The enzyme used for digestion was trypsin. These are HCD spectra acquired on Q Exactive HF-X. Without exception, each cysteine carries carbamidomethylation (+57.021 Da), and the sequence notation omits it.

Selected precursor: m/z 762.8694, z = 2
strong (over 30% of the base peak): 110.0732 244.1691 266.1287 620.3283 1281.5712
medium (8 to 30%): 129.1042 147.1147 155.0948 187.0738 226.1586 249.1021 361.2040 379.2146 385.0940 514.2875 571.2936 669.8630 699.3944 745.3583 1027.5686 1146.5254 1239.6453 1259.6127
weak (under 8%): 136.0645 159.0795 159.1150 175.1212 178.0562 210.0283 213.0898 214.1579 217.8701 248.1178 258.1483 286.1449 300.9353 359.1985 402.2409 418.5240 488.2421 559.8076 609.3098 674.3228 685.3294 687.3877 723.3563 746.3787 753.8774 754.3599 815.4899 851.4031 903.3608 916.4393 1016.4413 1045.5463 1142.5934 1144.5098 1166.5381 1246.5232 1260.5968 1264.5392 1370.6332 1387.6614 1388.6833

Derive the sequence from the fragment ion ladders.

The precursor ion (m/z 762.8694, charge 2+) has a neutral mass of 1523.724 Da.

Stepping through the y ions from the C-terminus, beginning from water plus a proton (19.018):
y1 147.1147: +128.0969 = K
y2 244.1691: +97.0544 = P
y3 359.1985: +115.0294 = D
y4 488.2421: +129.0436 = E
y5 674.3228: +186.0807 = W
y7 916.4393: +242.1165 = perhaps E + L/I, or N + Q (order unknown)
y9 1146.5254: +230.0861 = perhaps E + T (order unknown)
y10 1259.6127: +113.0873 = L/I
y11 1387.6614: +128.0487 = Q
The whole peptide (MH+) lies 137.07 above the last y ion, matching H

b series, read from the N-terminus, beginning at a proton (1.007):
b2 266.1287: +265.1214 = perhaps H + Q (order unknown)
b3 379.2146: +113.0859 = L/I
b5 609.3098: +230.0952 = perhaps E + T, or M + V (order unknown)
b6 723.3563: +114.0465 = N
b7 851.4031: +128.0468 = Q
b9 1166.5381: +315.1350 = perhaps E + W (order unknown)
b10 1281.5712: +115.0331 = D
Subtracting water and the last b ion from MH+: 225.15 = perhaps K + P (order unknown)

From these steps alone: HQL[230.0952 Da]NQWEDPK. I and L are not distinguished.

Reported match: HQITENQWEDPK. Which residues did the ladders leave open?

230.0952 = TE (calculated 230.090)
Whole peptide: calculated 1523.700 Da, measured 1523.724.

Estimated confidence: firm, 99%
Peaks accounted for:
110.0732	imm. H
129.1042	y1-H2O
147.1147	y1
213.0898	int DP
226.1586	y2-H2O
244.1691	y2
248.1178	b2-H2O
249.1021	b2-NH3
266.1287	b2
359.1985	y3
361.2040	b3-H2O
379.2146	b3
488.2421	y4
609.3098	b5
674.3228	y5
685.3294	y11-H2O²⁺
723.3563	b6
754.3599	prec-NH3²⁺
851.4031	b7
916.4393	y7
1146.5254	y9
1166.5381	b9
1259.6127	y10
1264.5392	b10-NH3
1281.5712	b10
1370.6332	y11-NH3
1387.6614	y11
Probably co-isolated: GEVPDPDKTSNPIR (2+), giving y1 175.1212, b2 187.0738, b3 286.1449, y6 687.3877, y7 815.4899, y9 1027.5686, y10 1142.5934, y11 1239.6453